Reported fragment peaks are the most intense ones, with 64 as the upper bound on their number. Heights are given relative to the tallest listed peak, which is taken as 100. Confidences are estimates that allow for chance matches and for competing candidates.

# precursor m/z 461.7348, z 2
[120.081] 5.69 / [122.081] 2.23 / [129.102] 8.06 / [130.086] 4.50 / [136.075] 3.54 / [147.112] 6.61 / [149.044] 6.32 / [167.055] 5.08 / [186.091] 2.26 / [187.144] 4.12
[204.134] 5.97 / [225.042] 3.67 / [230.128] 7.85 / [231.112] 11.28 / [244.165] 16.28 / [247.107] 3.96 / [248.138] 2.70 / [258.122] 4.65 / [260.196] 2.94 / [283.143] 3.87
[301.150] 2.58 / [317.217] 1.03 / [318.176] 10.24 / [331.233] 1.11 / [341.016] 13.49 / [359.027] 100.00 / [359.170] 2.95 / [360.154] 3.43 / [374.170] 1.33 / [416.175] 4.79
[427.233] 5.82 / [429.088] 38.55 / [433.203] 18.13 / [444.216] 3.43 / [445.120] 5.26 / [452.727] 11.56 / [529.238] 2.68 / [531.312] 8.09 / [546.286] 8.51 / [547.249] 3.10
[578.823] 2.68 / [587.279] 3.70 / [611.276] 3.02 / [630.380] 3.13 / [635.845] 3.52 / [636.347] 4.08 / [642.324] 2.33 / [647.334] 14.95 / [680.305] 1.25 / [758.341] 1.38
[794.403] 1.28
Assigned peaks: y1 +K at 147.112, y2 +G at 204.134, y3 +N at 318.176, y4 +D at 433.203, y5 +I at 546.286, y6 +T at 647.334, y7 +F at 794.403, y1-H2O at 129.102, y1-NH3 at 130.086, y3-NH3 at 301.150, y4-NH3 at 416.175, b2-H2O at 258.122, b3-H2O at 359.170, b3-NH3 at 360.154, b5-H2O at 587.279, b7-H2O at 758.341, a2 at 248.138, precursor-H2O^2+ at 452.727, imm. F at 120.081
Candidates, best first:
* QFTIDNGK 0.99
Calculated monoisotopic mass: 921.4556 Da | Bond coverage: 7 of 7 | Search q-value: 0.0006 | Protein match: Dynein heavy chain (SS50377_13758, V6LR57) | Residues: 3768-3775 | Protein's organism: Spironucleus salmonicida | Measured neutral mass: 921.455 Da

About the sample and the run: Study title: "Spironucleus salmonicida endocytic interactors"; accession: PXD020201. The sample was prepared from Spironucleus salmonicida. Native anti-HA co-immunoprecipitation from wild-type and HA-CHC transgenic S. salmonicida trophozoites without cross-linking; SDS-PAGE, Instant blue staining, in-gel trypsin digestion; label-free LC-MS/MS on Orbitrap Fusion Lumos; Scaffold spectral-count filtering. Sample conditions: extract: native anti-HA co-immunoprecipitation eluate. Proteolytic enzyme: trypsin. Instrument | Orbitrap Fusion Lumos.